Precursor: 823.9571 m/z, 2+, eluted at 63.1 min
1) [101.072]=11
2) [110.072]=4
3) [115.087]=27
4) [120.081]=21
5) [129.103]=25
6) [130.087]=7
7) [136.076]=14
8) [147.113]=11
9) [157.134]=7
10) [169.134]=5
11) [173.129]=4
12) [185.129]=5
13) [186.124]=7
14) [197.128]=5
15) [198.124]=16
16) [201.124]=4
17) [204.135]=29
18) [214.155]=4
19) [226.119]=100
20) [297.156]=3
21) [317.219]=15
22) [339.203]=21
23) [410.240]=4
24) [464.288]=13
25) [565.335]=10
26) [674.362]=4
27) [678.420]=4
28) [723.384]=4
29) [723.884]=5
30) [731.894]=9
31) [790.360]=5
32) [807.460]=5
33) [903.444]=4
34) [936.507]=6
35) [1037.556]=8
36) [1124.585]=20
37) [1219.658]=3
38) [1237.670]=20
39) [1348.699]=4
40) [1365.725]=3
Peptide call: IAPQLSTEELTFLGK [0.99]
Formula: C75H123N17O24 | Bond coverage: 13 of 14 | From protein: Afamin (AFM, F7B3I5) | Position in protein: 438-452 | Protein's organism: Equus caballus
Assignments:
ion	m/z
y_1	147.113
y_2	204.135
y_3	317.219
y_4	464.288
y_5	565.335
y_6	678.420
y_7	807.460
y_8	936.507
y_9	1037.556
y_10	1124.585
y_11	1237.670
y_12	1365.725
y_13++	731.894
b_2	185.129
b_4	410.240
y_1-H2O	129.103
y_1-NH3	130.087
y_2-H2O	186.124
y_11-H2O	1219.658
y_12-NH3	1348.699
y_12-H2O++	674.362
y_13-NH3++	723.384
a_2	157.134
internal LS-CO	173.129
internal PQ-CO	198.124
internal LS	201.124
internal PQ	226.119
internal APQ	297.156
internal PQL	339.203
Q immonium	101.072
F immonium	120.081
y_13-NH3++ isotope	723.884

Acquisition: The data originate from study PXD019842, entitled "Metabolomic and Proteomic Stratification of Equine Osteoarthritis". Source organism: Equus caballus. The sample: material: synovial fluid; extract: ProteoMiner depleted. Proteins were cut into peptides with trypsin. Which instrument? Q Exactive.